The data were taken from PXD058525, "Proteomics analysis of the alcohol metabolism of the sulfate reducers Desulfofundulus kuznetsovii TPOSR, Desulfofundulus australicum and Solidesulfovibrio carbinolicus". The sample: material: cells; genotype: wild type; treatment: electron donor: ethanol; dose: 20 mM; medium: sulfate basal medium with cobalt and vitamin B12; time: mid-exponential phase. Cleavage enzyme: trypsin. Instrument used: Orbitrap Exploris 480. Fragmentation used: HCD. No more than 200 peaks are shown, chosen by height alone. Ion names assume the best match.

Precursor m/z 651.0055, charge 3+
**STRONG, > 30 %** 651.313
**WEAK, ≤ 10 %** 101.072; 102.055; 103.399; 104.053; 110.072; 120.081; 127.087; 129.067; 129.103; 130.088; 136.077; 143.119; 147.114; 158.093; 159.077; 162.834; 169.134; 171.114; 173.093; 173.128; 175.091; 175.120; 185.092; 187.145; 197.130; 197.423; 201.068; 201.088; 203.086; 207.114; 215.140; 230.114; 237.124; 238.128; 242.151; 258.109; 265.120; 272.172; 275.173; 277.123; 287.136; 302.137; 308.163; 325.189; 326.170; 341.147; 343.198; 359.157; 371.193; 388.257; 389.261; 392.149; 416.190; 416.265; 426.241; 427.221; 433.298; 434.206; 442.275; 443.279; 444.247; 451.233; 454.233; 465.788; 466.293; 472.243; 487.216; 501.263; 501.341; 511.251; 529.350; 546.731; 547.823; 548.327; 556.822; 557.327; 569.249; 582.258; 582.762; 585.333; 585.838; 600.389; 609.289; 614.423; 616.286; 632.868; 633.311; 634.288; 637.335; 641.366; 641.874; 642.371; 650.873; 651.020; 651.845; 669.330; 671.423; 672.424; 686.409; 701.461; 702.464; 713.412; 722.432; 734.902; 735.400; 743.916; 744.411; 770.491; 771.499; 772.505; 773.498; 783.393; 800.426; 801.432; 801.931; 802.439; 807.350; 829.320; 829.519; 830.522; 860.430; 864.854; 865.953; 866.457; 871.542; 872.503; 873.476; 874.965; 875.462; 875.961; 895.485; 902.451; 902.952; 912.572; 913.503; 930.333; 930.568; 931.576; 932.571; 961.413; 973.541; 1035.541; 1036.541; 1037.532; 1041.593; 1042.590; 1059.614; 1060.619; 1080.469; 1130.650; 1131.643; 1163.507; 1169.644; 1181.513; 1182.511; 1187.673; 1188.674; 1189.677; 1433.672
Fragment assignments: [(175.120, "y_1+ +R"), (416.265, "y_3+ +QL"), (529.350, "y_4+ +L"), (600.389, "y_5+ +A"), (671.423, "y_6+ +A"), (770.491, "y_7+ +V"), (871.542, "y_8+ +T"), (743.916, "y_13++"), (801.432, "y_14++ +D"), (874.965, "y_15++ +F"), (203.086, "b_2+ +AM"), (807.350, "b_7+"), (1080.469, "b_9+ +W[+15.9949]A"), (1181.513, "b_10+ +T"), (158.093, "y_1-NH3+"), (734.902, "y_13-H2O++"), (865.953, "y_15-H2O++"), (1163.507, "b_10-H2O+"), (582.258, "b_10-H2O++"), (175.091, "a_2+"), (242.151, "internal VAA"), (343.198, "internal ATVA"), (392.149, "internal FDE"), (101.072, "Imm-Q"), (102.055, "Imm-E"), (104.053, "Imm-M"), (120.081, "Imm-F"), (582.762, "b_10-H2O++ M+1"), (672.424, "y_6+ M+1"), (735.400, "y_13-H2O++ M+1"), (744.411, "y_13++ M+1"), (771.499, "y_7+ M+1"), (801.931, "y_14++ M+1"), (802.439, "y_14++ M+2"), (866.457, "y_15-H2O++ M+1"), (875.462, "y_15++ M+1"), (875.961, "y_15++ M+2"), (1182.511, "b_10+ M+1")]
Best candidate: AMFDERGW[+15.9949]ATVAALQLR
How sure: more likely than not
Neutral mass: 1949.995 Da